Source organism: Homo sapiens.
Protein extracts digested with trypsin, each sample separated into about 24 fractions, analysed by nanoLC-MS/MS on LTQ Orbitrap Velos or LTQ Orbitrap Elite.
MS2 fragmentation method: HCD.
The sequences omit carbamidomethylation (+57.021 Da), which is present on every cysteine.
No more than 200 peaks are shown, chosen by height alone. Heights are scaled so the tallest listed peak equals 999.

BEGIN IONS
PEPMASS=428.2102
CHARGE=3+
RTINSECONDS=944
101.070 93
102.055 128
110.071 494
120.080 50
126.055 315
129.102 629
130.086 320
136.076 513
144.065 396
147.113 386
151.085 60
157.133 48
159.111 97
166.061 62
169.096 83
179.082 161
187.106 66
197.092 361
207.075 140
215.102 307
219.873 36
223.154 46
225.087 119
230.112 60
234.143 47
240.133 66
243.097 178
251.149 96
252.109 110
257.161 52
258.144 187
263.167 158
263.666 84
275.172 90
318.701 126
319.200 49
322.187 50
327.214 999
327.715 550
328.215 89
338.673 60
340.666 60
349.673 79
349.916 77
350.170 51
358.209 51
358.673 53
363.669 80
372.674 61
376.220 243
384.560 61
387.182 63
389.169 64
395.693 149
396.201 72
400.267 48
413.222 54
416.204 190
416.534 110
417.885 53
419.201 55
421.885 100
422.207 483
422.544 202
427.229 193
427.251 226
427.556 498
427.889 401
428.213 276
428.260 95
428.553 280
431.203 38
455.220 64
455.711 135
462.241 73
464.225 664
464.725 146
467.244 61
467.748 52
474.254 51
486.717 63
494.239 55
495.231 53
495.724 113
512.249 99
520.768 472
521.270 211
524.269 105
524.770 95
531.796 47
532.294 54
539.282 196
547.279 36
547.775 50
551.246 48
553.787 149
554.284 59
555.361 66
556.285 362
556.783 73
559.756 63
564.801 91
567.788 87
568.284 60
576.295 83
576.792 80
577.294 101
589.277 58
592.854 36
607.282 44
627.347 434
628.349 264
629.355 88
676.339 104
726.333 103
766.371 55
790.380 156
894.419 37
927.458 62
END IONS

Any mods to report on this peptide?
Yes, it has acetylation on the N-terminus.

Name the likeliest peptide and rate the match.
1. (ac)-EALHNHYTQK (99%)

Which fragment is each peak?
immonium Q at 101.070, immonium E at 102.055, immonium H at 110.071, y(1)-H2O at 129.102, y(1)-NH3 at 130.086, immonium Y at 136.076, a(1) at 144.065, y(1) at 147.113, a(2) at 215.102, int(LH-CO) at 223.154, b(2)-H2O at 225.087, int(TQ) at 230.112, b(2) at 243.097, int(LH) at 251.149, int(HN) at 252.109, y(2)-H2O at 257.161, y(2)-NH3 at 258.144, y(2) at 275.172, int(ALH) at 322.187, y(5)(2+) at 338.673, y(3)-H2O at 358.209, b(6)-H2O(2+) at 363.669, b(6)(2+) at 372.674, y(3) at 376.220, y(6)-NH3(2+) at 387.182, int(HNH) at 389.169, y(6)(2+) at 395.693, parent-H2O(3+) at 422.207, parent-H2O(3+) iso1 at 422.544, parent(3+) at 428.213, y(7)-H2O(2+) at 455.220, y(7)-NH3(2+) at 455.711, y(7)(2+) at 464.225, y(7)(2+) iso1 at 464.725, b(8)-H2O(2+) at 495.724, y(8)-NH3(2+) at 512.249, y(8)(2+) at 520.768, y(4)-H2O at 521.270, y(4) at 539.282, y(9)-H2O(2+) at 547.279, y(9)-NH3(2+) at 547.775, y(9)(2+) at 556.285, y(9)(2+) iso1 at 556.783, b(9)-H2O(2+) at 559.756, b(5)-H2O at 589.277, b(5) at 607.282, y(5) at 676.339, b(6)-H2O at 726.333, y(6) at 790.380

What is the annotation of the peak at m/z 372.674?
You are looking at b(6)(2+) at m/z 372.674, which corresponds to the first 6 residues (EALHNH), charge 2+.

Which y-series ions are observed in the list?
y1, y2, y3, y4, y5, y6, y7, y8 and y9.

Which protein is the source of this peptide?
Immunoglobulin gamma-1 heavy chain (P0DOX5), residues 432 to 441 (shared; other genes: 3).